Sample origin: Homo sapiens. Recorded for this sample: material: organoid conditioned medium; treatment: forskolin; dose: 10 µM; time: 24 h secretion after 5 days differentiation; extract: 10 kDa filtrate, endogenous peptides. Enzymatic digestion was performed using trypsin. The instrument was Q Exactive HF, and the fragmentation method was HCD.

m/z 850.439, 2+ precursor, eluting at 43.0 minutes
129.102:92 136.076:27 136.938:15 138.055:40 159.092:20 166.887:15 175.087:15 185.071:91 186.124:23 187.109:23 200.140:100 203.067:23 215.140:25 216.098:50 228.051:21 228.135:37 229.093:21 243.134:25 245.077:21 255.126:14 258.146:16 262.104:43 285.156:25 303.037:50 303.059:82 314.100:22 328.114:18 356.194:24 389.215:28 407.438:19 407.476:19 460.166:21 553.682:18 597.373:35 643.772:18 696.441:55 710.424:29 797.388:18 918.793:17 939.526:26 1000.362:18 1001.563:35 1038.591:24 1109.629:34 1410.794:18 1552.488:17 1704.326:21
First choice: NIGAKLVQDVANNTNE (secure)
Mods: none
Elemental formula: C70H118N22O27
Theoretical neutral mass: 1698.8537 Da
Intensity explained: 31%
Bonds covered: 9 of 15
Protein match: 60 kDa heat shock protein, mitochondrial (HSPD1, P10809)
Protein positions: 92-107
Cleavage: one end was not made by the enzyme
Order not fixed by the main ion series: N1-I2, K5-L6, Q8-D9, N12-T14, N15-E16
Identified fragments: 200.140 -> a2 | 228.135 -> b2 | 245.077 -> y2-17 | 262.104 -> y2 | 285.156 -> b3 | 356.194 -> b4 | 460.166 -> y4-17 | 597.373 -> b6 | 696.441 -> b7 | 939.526 -> b9 | 1038.591 -> b10 | 1109.629 -> b11